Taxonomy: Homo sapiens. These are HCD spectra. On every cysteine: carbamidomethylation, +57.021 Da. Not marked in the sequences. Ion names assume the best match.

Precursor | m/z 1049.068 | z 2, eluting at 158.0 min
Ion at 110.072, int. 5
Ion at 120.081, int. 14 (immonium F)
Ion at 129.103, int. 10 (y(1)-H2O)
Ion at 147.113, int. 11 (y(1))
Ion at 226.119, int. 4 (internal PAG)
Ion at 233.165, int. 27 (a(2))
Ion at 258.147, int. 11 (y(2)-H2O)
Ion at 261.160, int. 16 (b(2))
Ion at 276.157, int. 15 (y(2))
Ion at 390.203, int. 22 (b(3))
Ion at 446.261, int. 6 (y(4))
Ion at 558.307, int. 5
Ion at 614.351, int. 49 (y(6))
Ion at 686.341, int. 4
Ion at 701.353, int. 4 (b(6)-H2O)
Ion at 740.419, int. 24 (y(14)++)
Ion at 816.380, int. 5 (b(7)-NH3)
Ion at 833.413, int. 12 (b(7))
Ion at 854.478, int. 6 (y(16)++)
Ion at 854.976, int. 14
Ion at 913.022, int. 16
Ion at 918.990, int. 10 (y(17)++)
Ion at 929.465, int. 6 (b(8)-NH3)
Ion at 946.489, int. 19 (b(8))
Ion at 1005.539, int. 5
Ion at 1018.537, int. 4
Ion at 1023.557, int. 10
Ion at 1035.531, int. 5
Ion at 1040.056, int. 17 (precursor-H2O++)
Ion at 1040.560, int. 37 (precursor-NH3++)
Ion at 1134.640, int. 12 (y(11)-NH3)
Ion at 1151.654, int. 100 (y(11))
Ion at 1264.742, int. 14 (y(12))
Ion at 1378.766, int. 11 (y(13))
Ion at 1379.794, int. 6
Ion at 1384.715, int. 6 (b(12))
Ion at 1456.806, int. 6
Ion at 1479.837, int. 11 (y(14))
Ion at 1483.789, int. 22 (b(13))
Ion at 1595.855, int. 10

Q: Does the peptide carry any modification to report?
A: No, there is none to report.

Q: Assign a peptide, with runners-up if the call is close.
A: FLELDTNLPANRVPAGLEK - confident